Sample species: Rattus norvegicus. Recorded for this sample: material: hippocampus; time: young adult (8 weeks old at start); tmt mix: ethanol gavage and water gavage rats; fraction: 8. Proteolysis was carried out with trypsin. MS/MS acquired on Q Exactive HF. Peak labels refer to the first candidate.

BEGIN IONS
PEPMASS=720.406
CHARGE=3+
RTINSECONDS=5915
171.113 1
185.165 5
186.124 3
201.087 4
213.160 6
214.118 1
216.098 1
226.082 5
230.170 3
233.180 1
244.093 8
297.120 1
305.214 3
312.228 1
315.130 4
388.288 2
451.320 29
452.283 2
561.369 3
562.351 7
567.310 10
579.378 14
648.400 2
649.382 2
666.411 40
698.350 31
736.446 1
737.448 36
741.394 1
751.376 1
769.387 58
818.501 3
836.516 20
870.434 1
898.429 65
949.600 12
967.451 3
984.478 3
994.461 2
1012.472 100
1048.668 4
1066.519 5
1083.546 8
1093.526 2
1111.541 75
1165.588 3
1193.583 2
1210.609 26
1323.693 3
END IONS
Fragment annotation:
451.32,y1
579.38,y2
666.41,y3
737.45,y4
836.52,y5
949.60,y6
1048.67,y7
452.28,b1
567.31,b2
698.35,b3
769.39,b4
898.43,b5
1012.47,b6
1111.54,b7
1210.61,b8
1323.69,b9
561.37,y2-H2O
562.35,y2-NH3
648.40,y3-H2O
649.38,y3-NH3
818.50,y5-H2O
751.38,b4-H2O
994.46,b6-H2O
1093.53,b7-H2O
1193.58,b8-NH3
741.39,a4
870.43,a5
984.48,a6
1083.55,a7
171.11,int VA
185.17,int VI-CO
186.12,int NV-CO
201.09,int AE
213.16,int VI
214.12,int NV
216.10,int SQ
226.08,int EN-H2O
244.09,int EN
297.12,int AEN-H2O
312.23,int VVI
315.13,int AEN
305.21,intact tag
What it could be: {"[+304.2071]-FDMAENVVIVASQK[+304.2071]": 0.99}
Modifications: a TMTpro tag on the N-terminus and a TMTpro tag on K14; Formula: C84[13C]14H161N19[15N]4O28S; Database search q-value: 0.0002; Stretches of unproven order: none